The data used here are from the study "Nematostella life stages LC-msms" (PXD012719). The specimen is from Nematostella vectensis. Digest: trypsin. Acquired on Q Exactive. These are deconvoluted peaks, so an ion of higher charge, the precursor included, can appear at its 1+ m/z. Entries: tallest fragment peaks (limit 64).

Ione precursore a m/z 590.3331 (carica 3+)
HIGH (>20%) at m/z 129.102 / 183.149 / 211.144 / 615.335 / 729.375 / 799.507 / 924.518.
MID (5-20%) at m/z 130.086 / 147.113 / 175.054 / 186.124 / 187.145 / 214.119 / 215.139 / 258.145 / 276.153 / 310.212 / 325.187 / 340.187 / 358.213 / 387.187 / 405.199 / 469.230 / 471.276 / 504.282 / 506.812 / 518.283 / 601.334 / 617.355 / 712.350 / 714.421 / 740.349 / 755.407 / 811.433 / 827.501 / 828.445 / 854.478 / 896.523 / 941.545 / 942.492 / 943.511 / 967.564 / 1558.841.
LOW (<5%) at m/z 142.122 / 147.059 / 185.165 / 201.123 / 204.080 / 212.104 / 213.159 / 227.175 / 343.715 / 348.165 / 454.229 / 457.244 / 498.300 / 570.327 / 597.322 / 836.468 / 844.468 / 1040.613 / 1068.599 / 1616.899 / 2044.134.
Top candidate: PLFKDLLNVNPIEEK, 0.99
Modified residues: none; Share of listed intensity explained: 78%; Protein's organism: Nematostella vectensis; Precursor neutral mass: 1767.977 Da; Order not fixed by the main ion series: K4-D5
Explained peaks:
  147.113 y1
  276.153 y2
  405.199 y3
  518.283 y4
  615.335 y5
  729.375 y6
  828.445 y7
  942.492 y8
  1558.841 y13
  836.468 y14^2
  211.144 b2
  358.213 b3
  601.334 b5
  714.421 b6
  827.501 b7
  941.545 b8
  471.276 b8^2
  1040.613 b9
  129.102 y1-18
  130.086 y1-17
  258.145 y2-18
  387.187 y3-18
  597.322 y5-18
  712.350 y6-17
  924.518 b8-17
  617.355 b11-18^2
  183.149 a2
  799.507 a7
  186.124 internal-NV-28
  212.104 internal-NP
  214.119 internal-NV
  227.175 internal-LL
  325.187 internal-NPI
  340.187 internal-PIE
  454.229 internal-NPIE
  469.230 internal-PIEE
  504.282 internal-LFKD